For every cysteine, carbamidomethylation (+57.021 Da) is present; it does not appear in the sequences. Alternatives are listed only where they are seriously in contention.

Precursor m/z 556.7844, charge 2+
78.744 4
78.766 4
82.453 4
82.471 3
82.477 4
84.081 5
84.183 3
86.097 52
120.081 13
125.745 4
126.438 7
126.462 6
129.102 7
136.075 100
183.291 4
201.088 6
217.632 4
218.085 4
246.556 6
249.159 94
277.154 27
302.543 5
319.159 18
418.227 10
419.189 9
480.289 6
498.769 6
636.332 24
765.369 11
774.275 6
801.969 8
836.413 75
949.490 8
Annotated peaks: 319.16: y(3) +GDK, 418.23: y(4) +V, 636.33: y(6) +FA, 765.37: y(7) +E, 836.41: y(8) +A, 949.49: y(9) +L, 277.15: b(2) +YL, 129.10: y(1)-H2O, 249.16: a(2), 419.19: int(AEFA), 84.08: imm(K-NH3), 86.10: imm(L/I), 120.08: imm(F), 136.08: imm(Y)
Leading candidate: YLAEFAVGDK (0.99)
Mods: none
Chemical formula: C52H77N11O16
Mass error: -0.7 ppm
Matched intensity: 83%
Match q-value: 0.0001
Protein match: 14-3-3 domain-containing protein (SMACR_00625, A0A8S8ZRF9)
Protein positions: 130-139
Order taken from the database: F5-A6, G8-K10

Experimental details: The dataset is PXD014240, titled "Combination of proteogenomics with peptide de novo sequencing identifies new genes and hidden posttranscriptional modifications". The sample under study is from Sordaria macrospora. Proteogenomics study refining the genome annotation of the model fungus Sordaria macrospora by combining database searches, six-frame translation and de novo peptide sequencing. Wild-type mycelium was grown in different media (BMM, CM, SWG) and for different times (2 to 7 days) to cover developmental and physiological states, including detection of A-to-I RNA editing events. Sample details: strain: R19027 (wild type); genotype: wild type; genome: PRJNA391581; material: mycelium; time: 7 days; medium: BMM liquid medium; method: trypsin digestion, pH 8. Digestion: trypsin.